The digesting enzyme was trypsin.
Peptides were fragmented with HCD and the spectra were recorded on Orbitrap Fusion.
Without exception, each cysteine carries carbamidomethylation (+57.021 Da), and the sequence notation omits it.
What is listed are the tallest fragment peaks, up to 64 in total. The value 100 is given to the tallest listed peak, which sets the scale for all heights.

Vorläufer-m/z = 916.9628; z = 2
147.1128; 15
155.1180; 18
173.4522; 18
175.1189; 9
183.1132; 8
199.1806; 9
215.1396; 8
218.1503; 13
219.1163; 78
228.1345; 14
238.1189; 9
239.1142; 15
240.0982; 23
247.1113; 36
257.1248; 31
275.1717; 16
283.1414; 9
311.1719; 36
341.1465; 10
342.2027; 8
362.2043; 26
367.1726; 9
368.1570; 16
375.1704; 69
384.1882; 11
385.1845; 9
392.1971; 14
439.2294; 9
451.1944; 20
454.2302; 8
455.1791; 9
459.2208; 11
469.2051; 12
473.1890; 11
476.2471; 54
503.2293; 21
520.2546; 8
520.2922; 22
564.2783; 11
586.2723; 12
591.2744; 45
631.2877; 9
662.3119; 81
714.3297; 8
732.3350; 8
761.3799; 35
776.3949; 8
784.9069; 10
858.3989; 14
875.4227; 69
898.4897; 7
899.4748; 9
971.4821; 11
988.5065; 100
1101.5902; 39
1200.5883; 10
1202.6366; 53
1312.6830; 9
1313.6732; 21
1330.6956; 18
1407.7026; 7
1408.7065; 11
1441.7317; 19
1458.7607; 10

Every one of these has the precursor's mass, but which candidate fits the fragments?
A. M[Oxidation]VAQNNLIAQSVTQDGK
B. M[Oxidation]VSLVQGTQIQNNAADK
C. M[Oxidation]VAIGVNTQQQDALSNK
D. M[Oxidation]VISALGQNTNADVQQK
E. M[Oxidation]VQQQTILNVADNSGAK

E; M[Oxidation]VQQQTILNVADNSGAK.

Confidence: 99%
Fragment annotation:
147.1128: y1
183.1132: b2-CH4SO
215.1396: TI internal
218.1503: y2
219.1163: a2
228.1345: VQ internal
247.1113: b2
257.1248: QQ internal
275.1717: y3
311.1719: b3-CH4SO
362.2043: y4
375.1704: b3
385.1845: QQQ internal
439.2294: b4-CH4SO
459.2208: y5-NH3
476.2471: y5
503.2293: b4
591.2744: y6
631.2877: b5
662.3119: y7
714.3297: b6-H2O
732.3350: b6
761.3799: y8
784.9069: y15-H2O^2
858.3989: y9-NH3
875.4227: y9
971.4821: y10-NH3
988.5065: y10
1101.5902: y11
1202.6366: y12
1312.6830: y13-H2O
1313.6732: y13-NH3
1330.6956: y13
1441.7317: y14-NH3
1458.7607: y14